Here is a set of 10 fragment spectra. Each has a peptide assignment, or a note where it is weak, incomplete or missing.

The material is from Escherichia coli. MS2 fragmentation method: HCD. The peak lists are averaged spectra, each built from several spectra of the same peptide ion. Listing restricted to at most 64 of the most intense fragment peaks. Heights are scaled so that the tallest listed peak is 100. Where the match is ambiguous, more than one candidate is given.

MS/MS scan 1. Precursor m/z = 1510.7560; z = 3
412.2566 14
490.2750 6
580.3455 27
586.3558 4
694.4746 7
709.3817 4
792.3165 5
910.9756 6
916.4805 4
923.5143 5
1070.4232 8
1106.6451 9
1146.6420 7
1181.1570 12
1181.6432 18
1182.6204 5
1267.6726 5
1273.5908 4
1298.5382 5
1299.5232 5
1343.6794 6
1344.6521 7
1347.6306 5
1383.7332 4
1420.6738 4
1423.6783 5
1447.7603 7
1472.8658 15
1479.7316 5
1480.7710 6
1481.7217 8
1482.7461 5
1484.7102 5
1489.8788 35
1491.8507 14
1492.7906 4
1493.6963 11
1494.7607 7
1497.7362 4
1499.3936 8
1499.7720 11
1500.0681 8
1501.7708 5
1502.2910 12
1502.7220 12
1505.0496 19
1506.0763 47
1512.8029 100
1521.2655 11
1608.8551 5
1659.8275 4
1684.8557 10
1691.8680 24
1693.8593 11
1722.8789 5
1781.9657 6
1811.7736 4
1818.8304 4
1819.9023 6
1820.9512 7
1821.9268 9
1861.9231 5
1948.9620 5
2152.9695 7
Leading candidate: QSNGLHGDYDVESGLQQLLDGSGLQVKPLGNNSWTLEPAPAPK
Conf.: tentative
Peak assignments: y4 (412.2566); y6 (580.3455); y7 (709.3817); b8-NH3 (792.3165); y9 (923.5143); b10-NH3 (1070.4232); y23 2+ (1181.1570); y23 2+ M+1 (1181.6432); b12-NH3 (1298.5382); b12-NH3 M+1 (1299.5232); b26-NH3 2+ (1347.6306); y28 2+ (1479.7316); y14 (1481.7217); y14 M+1 (1482.7461); prec-NH3 3+ (1505.0496); y16 (1691.8680); b17-NH3 (1811.7736); y17 (1819.9023); b20-NH3 (2152.9695)

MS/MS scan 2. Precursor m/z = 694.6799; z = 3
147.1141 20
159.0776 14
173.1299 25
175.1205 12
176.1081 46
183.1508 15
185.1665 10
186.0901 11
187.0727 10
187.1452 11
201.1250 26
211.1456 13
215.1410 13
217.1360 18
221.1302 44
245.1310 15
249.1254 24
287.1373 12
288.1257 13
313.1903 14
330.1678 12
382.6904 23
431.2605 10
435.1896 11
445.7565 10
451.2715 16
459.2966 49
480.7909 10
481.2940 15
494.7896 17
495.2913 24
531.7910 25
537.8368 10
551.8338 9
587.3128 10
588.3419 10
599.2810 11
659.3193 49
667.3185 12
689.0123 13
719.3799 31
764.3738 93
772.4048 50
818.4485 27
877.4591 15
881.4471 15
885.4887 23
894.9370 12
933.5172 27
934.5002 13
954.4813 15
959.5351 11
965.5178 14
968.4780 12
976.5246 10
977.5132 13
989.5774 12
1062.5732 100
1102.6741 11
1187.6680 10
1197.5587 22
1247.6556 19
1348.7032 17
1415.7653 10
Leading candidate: Q[Gln->pyro-Glu]RYLDLISNDESRNTFK
Conf.: good
Modifications: cyclisation to pyroglutamate on Q1
Formula: C90H140N26O31
Explained intensity: 17%
Order not shown by the fragments: Q1-D5, S8-D10, E11-T15
Peak assignments: y1 (147.1141); y10 2+ (599.2810); b5 (659.3193); prec-NH3 3+ (689.0123); b6 (772.4048); y7 (881.4471); b7 (885.4887); b15 2+ (894.9370); b16 2+ (968.4780); y10 (1197.5587)

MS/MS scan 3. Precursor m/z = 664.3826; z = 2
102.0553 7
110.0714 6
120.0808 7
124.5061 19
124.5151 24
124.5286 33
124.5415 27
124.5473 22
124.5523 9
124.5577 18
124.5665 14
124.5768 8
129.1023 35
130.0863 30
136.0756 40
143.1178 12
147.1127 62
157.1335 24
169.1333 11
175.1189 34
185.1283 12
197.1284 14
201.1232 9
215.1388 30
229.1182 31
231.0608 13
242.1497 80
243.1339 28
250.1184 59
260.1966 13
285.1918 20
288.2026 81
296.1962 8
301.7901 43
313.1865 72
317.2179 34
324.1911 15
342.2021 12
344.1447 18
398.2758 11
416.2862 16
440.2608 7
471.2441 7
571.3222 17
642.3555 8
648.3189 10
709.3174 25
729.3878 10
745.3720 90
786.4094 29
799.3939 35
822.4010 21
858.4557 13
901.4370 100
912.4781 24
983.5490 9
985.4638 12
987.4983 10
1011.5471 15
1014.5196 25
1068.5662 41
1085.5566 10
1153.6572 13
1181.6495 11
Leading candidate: REEAAELIVGIK
Conf.: good
Modifications: none
Formula: C58H102N16O19
Explained intensity: 22%
Order not shown by the fragments: R1-L7
Peak assignments: imm(E) (102.0553); y1-H2O (129.1023); y1-NH3 (130.0863); y1 (147.1127); y2 (260.1966); y3 (317.2179); y4-H2O (398.2758); y4 (416.2862); b7 (799.3939); b8 (912.4781); a9 (983.5490); b9 (1011.5471); b10 (1068.5662); a11 (1153.6572); b11 (1181.6495)

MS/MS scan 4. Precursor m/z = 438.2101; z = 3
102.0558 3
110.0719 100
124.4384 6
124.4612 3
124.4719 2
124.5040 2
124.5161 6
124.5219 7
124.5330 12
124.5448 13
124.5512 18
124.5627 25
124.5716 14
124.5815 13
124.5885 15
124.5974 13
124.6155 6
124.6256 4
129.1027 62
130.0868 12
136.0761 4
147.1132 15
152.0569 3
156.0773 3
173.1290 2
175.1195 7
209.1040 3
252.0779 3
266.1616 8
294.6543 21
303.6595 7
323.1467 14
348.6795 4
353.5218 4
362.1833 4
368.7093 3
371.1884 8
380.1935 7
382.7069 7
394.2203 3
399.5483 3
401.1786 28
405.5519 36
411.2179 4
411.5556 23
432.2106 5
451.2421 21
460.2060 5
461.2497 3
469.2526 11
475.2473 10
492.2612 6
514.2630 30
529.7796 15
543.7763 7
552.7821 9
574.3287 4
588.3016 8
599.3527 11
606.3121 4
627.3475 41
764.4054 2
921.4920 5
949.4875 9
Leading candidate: REDLLHGGAH[Phospho]K
Conf.: firm
Modifications: phosphorylation on H10
Formula: C52H86N19O19P
Explained intensity: 51%
Order not shown by the fragments: R1-D3, G8-A9
Peak assignments: imm(E) (102.0558); imm(H) (110.0719); y1-H2O (129.1027); y1-NH3 (130.0868); y1 (147.1132); HGGA internal (323.1467); b6 2+ (382.7069); b3 (401.1786); prec-H3PO4 3+ (405.5519); b7 2+ (411.2179); prec-H2O 3+ (432.2106); b9 2+ (475.2473); b4 (514.2630); a5 (599.3527); b5 (627.3475); b6 (764.4054); a9 (921.4920); b9 (949.4875)

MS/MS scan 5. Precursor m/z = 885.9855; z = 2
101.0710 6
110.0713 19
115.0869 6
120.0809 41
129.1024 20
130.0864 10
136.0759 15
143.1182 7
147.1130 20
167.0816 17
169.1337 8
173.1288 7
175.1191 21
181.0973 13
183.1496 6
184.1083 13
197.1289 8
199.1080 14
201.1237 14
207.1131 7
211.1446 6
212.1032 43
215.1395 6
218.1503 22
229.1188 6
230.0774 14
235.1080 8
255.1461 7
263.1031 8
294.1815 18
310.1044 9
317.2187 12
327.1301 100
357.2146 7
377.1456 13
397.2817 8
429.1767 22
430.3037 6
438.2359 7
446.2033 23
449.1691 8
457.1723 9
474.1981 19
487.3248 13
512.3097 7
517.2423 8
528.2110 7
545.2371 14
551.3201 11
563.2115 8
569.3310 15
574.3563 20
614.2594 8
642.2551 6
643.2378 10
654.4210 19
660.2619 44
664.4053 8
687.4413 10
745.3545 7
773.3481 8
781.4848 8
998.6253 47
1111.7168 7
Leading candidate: PNDFADIPTLLSGLVAK
Conf.: firm
Modifications: none
Formula: C81H131N19O25
Explained intensity: 75%
Order not shown by the fragments: P1-N2, P8-L10
Peak assignments: imm(F) (120.0809); y1-H2O (129.1024); y1-NH3 (130.0864); y1 (147.1130); PT-H2O internal (181.0973); IP-CO internal (183.1496); a2 (184.1083); TL-H2O internal (197.1289); PT internal (199.1080); y2-NH3 (201.1237); IP internal (211.1446); b2 (212.1032); TL internal (215.1395); y2 (218.1503); DI internal (229.1188); ND internal (230.0774); DF-CO internal (235.1080); DF internal (263.1031); b3-NH3 (310.1044); y3 (317.2187); b3 (327.1301); SGLV internal (357.2146); NDF internal (377.1456); y4 (430.3037); a4 (446.2033); DFAD internal (449.1691); b4-NH3 (457.1723); b4 (474.1981); y5 (487.3248); PTLLS internal (512.3097); a5 (517.2423); b5-NH3 (528.2110); b5 (545.2371); PTLLSG internal (569.3310); y6 (574.3563); b6-H2O (642.2551); b6-NH3 (643.2378); b6 (660.2619); y7 (687.4413); a7 (745.3545); b7 (773.3481); y10 (998.6253); y11 (1111.7168)

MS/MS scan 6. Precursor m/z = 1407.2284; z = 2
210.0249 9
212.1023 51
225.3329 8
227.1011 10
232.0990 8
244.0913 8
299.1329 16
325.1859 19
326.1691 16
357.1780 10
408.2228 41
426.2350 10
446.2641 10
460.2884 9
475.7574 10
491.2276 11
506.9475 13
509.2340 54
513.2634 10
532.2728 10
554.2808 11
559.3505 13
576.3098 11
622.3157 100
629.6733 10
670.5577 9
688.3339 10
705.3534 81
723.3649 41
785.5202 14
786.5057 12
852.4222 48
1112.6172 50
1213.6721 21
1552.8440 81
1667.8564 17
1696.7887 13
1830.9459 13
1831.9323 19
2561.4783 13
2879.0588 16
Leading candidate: Q[Gln->pyro-Glu]VSPNLTFIYDPEITPDDLLLEVAK
Conf.: good
Modifications: cyclisation to pyroglutamate on Q1
Formula: C130H201N27O42
Explained intensity: 74%
Order not shown by the fragments: Q1-N5, F8-I9, P12-I14, P16-D18, E22-K25
Peak assignments: PN internal (212.1023); PE internal (227.1011); SPN internal (299.1329); PNL internal (325.1859); PNLT internal (426.2350); y4 (446.2641); b5-H2O (491.2276); b5 (509.2340); PDDLL internal (554.2808); y5 (559.3505); b6 (622.3157); b7-H2O (705.3534); b7 (723.3649); y7 (785.5202); b8-H2O (852.4222); y10 (1112.6172); y11 (1213.6721); y14 (1552.8440); y15 (1667.8564); y16 (1830.9459); y16 M+1 (1831.9323)

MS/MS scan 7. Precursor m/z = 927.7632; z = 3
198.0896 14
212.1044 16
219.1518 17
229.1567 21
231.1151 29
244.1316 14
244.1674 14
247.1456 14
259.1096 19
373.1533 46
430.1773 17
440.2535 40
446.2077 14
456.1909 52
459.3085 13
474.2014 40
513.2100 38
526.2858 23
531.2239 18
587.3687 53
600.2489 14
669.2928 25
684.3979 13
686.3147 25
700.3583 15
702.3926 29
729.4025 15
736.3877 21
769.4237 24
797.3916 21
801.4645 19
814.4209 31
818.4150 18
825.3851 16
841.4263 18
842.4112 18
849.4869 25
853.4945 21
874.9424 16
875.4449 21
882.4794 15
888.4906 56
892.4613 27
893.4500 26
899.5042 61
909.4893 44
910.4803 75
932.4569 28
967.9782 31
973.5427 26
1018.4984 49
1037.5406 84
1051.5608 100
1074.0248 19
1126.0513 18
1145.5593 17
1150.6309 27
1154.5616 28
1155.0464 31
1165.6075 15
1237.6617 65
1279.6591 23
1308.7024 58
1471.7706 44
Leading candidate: Q[Gln->pyro-Glu]FNTGSQTADNYYASVYSVDQGVKR
Conf.: firm
Modifications: cyclisation to pyroglutamate on Q1
Formula: C121H177N33O43
Explained intensity: 55%
Order not shown by the fragments: Q1-F2, S6-Q7, N11-Y12, G22-R25
Peak assignments: a2 (231.1151); b2 (259.1096); b3 (373.1533); a4 (446.2077); b4-H2O (456.1909); y4 (459.3085); b4 (474.2014); b5-H2O (513.2100); y9 2+ (526.2858); b5 (531.2239); y5 (587.3687); b6-H2O (600.2489); y6 (702.3926); y13 2+ (736.3877); y7 (801.4645); y15 2+ (874.9424); y15 2+ M+1 (875.4449); y8 (888.4906); y16 2+ (932.4569); y17 2+ (967.9782); y18 2+ (1018.4984); y9 (1051.5608); y19-NH3 2+ (1074.0248); y20 2+ (1126.0513); y21-H2O 2+ (1145.5593); y10 (1150.6309); y21 2+ (1154.5616); y21 2+ M+1 (1155.0464); y11 (1237.6617); y12 (1308.7024); y13 (1471.7706)

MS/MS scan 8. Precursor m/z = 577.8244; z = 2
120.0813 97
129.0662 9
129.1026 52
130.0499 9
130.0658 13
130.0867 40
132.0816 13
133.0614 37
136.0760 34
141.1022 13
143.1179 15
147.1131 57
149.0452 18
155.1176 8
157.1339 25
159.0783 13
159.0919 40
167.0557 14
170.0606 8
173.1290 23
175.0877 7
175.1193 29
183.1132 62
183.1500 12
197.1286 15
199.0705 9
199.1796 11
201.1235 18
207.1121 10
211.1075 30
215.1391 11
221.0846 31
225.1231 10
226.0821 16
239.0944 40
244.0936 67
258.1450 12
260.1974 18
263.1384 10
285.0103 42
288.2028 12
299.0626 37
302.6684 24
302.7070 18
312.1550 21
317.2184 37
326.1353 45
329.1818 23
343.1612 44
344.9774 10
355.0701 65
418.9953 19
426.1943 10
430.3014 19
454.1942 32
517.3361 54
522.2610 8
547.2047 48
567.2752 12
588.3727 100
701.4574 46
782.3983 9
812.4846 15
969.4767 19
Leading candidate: Q[Gln->pyro-Glu]VDQLASLGIK
Conf.: firm
Modifications: cyclisation to pyroglutamate on Q1
Formula: C51H87N13O17
Explained intensity: 41%
Order not shown by the fragments: Q1-V2
Peak assignments: y1-H2O (129.1026); y1-NH3 (130.0867); y1 (147.1131); a2 (183.1132); b2 (211.1075); SLG internal (258.1450); y2 (260.1974); y3 (317.2184); b3 (326.1353); ASLG internal (329.1818); VDQ internal (343.1612); a4 (426.1943); y4 (430.3014); b4 (454.1942); y5 (517.3361); b5 (567.2752); y6 (588.3727); y7 (701.4574); y8-NH3 (812.4846)

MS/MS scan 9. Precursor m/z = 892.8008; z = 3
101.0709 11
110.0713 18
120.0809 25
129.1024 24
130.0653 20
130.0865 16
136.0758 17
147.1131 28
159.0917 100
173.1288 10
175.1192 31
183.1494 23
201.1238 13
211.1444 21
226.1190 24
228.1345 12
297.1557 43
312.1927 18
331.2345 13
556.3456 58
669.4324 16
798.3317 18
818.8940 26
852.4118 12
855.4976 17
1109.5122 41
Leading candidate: PITPEAENAADWVLNSLADLPQAIK
Conf.: good
Modifications: none
Formula: C120H190N30O39
Explained intensity: 76%
Order not shown by the fragments: P1-I2, P4-N8, A9-D11, W12-L17, A18-D19, P21-Q22, A23-I24
Peak assignments: imm(Q) (101.0709); y1-H2O (129.1024); y1-NH3 (130.0865); y1 (147.1131); imm(W) (159.0917); SL-CO internal (173.1288); a2 (183.1494); SL internal (201.1238); b2 (211.1444); PQ internal (226.1190); LN internal (228.1345); PQA internal (297.1557); b3 (312.1927); y3 (331.2345); y5 (556.3456); y6 (669.4324); b8 (852.4118); y8 (855.4976); b11 (1109.5122)

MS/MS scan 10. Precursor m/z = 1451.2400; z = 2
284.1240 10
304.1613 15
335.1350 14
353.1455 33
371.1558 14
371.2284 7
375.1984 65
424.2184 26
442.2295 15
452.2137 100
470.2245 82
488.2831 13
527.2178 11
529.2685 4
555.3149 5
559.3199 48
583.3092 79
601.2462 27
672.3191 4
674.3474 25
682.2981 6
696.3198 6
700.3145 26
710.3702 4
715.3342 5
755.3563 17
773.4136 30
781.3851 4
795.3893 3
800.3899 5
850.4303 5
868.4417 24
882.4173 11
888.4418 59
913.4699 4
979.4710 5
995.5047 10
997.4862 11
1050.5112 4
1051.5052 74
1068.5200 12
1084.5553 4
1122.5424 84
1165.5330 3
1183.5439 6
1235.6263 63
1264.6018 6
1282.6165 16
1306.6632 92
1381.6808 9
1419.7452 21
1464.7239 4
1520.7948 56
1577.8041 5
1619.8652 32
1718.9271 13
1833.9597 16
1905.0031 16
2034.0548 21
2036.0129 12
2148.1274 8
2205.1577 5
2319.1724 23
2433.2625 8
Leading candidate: Q[Gln->pyro-Glu]ATSVIN[Deamidated]GIEADVVTLALAYDVDAIAER
Conf.: firm
Modifications: cyclisation to pyroglutamate on Q1 and deamidation on N7
Formula: C127H205N31O46
Explained intensity: 85%
Order not shown by the fragments: Q1-T3, N7-G8, E27-R28
Peak assignments: b3 (284.1240); y2 (304.1613); b4-H2O (353.1455); b4 (371.1558); y3 (375.1984); a5 (442.2295); b5-H2O (452.2137); b5 (470.2245); y4 (488.2831); a6 (555.3149); y5 (559.3199); b6 (583.3092); y6 (674.3474); b8 (755.3563); y7 (773.4136); b9-H2O (850.4303); b9 (868.4417); y8 (888.4418); b10-H2O (979.4710); b10 (997.4862); b11-H2O (1050.5112); y9 (1051.5052); b11 (1068.5200); y10 (1122.5424); b12-H2O (1165.5330); b12 (1183.5439); y11 (1235.6263); b13-H2O (1264.6018); b13 (1282.6165); y12 (1306.6632); b14 (1381.6808); y13 (1419.7452); b15-H2O (1464.7239); y14 (1520.7948); b16-H2O (1577.8041); y15 (1619.8652); y16 (1718.9271); y17 (1833.9597); y18 (1905.0031); y19 (2034.0548); y22 (2319.1724)